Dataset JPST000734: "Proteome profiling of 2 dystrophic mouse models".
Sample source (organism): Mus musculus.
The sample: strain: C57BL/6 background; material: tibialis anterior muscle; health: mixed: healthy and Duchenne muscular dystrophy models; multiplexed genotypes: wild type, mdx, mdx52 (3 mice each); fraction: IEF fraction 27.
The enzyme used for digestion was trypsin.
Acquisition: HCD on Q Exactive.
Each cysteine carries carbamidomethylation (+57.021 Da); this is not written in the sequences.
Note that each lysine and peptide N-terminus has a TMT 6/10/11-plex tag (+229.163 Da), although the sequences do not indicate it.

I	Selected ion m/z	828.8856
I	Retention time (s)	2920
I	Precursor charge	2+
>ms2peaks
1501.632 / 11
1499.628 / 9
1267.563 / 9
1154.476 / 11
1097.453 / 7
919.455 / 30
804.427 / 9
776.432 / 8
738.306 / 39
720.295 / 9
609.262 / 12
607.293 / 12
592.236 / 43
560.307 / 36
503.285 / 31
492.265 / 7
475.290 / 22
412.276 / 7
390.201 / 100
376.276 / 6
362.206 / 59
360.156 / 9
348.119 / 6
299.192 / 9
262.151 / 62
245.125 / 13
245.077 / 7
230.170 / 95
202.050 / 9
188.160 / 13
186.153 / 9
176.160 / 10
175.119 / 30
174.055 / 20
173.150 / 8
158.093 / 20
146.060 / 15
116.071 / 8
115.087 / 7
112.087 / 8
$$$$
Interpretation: CLGPFDEW(+31.99)ESR
Reliability: 0.90
Modified residues: dioxidation on W8
Molecular formula: C69[13C]4H106N17[15N]O24S
Calculated mass: 1655.7453 Da
Explained intensity: 81%
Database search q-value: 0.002
Species: Mus musculus
Order not shown by the fragments: P4-F5, W8-E9
Interpreted peaks:
  390.201 b1
  230.170 whole tag
  262.151 y2
  362.206 a1
  592.236 y4-17
  738.306 y5
  560.307 b3
  503.285 b2
  919.455 b6
  175.119 y1
  475.290 a2
  158.093 y1-17
  245.125 y2-17
  609.262 y4
  1154.476 y9
  1267.563 y10
  360.156 internal-PFD
  804.427 b5
  720.295 y5-18
  776.432 a5
  112.087 imm R-17
  1097.453 y8
  245.077 internal-DE
  348.119 internal-EW(+31.99)